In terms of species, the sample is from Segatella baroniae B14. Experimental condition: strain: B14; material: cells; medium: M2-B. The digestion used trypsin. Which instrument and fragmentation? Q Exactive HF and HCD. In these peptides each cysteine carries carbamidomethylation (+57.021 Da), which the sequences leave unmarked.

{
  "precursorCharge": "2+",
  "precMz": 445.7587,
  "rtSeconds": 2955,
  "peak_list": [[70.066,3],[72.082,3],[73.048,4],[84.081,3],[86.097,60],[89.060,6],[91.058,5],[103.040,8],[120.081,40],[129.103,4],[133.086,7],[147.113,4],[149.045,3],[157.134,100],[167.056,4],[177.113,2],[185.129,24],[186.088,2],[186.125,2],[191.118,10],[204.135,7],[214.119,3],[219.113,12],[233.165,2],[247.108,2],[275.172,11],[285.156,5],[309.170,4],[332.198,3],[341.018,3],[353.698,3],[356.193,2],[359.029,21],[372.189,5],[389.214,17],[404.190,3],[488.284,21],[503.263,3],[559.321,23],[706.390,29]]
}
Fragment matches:
a2: 157.134
immonium L/I: 86.097
immonium F: 120.081
y7: 706.390
b2: 185.129
y6: 559.321
y5: 488.284
y4: 389.214
int(FA): 219.113
y3: 275.172
int(FA-CO): 191.118
y2: 204.135
int(AVN): 285.156
y4-NH3: 372.189
y1-H2O: 129.103
y1: 147.113
b3: 332.198
immonium V: 72.082
immonium K-NH3: 84.081
int(VN): 214.119
y7^2+: 353.698
int(AVNA): 356.193
int(NA): 186.088
y2-H2O: 186.125
Interpretation: AIFAVNAGK
Posterior probability: 0.99
Also possible: n/a
Chemical formula: C41H67N11O11; Calculated mass: 889.5022 Da; Precursor mass error: +0.8 ppm; Bonds covered: 7 of 8; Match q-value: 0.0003; Protein: Porin (PBR_0518, D8DYZ0); Residues: 82-90; Species: Segatella baroniae; Observed mass: 889.503 Da